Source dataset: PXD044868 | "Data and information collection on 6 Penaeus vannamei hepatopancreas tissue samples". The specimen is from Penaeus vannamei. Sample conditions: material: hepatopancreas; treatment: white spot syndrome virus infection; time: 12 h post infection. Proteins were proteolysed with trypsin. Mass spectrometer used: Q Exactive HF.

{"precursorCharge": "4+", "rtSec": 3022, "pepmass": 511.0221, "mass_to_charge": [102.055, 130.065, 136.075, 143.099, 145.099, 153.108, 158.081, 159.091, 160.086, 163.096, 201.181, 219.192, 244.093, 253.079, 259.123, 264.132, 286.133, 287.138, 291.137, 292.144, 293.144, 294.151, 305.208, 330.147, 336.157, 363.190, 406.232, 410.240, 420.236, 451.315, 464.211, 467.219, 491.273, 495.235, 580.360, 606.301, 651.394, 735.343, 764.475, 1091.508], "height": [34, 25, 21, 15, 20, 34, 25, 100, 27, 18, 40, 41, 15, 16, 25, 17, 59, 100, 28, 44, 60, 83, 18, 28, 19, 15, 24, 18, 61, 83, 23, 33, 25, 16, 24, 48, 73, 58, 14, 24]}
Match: (+304.21)-DADEIENWIAEK(+304.21) [high, 99%]
Modified residues: an iTRAQ 8-plex tag on the N-terminus and an iTRAQ 8-plex tag on K12
Molecular formula: C76[13C]14H141N21[15N]2O30
Intensity explained: 39%
Backbone bonds with an ion: 9 of 11
Measured neutral mass: 2040.059 Da
Interpreted peaks: 102.055 = imm. E; 159.091 = imm. W; 305.208 = intact tag; 420.236 = b1; 451.315 = y1; 491.273 = b2; 580.360 = y2; 606.301 = b3; 651.394 = y3; 735.343 = b4; 764.475 = y4; 1091.508 = b7